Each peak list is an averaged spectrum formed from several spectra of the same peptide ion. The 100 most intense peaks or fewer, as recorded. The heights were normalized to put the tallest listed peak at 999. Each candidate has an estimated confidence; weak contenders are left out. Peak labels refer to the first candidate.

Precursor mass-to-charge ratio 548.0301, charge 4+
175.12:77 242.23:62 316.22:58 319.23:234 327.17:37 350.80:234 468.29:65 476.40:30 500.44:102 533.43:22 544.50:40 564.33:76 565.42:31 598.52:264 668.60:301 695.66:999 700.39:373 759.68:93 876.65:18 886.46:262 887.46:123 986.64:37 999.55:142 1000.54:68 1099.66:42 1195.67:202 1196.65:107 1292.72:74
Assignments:
| m/z | ion |
|---|---|
| 175.12 | y1 |
| 319.23 | y3 |
| 700.39 | y6 |
| 350.80 | y6(2+) |
| 886.46 | y7 |
| 999.55 | y8 |
| 500.44 | y8(2+) |
| 1195.67 | y10 |
| 598.52 | y10(2+) |
| 1292.72 | y11 |
| 695.66 | y12(2+) |
| 759.68 | y13(2+) |
| 544.50 | y14(3+) |
| 668.60 | y18(3+) |
| 316.22 | b3 |
| 887.46 | y7 isotope |
| 1000.54 | y8 isotope |
| 1196.65 | y10 isotope |
Possible identities:
#1 SVEAGDLKPPPVLWHEDSGR | 99%
Modified residues: none; Elemental formula: C97H149N27O31; Backbone bonds with an ion: 12 of 19; Order not shown by the fragments: S1-V2, A4-D6, P11-V12, H15-D17, S18-G19

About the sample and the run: The sample comes from Zea mays. MS2 fragmentation method: HCD. Fragment masses are of low resolution, good to about 0.5 m/z.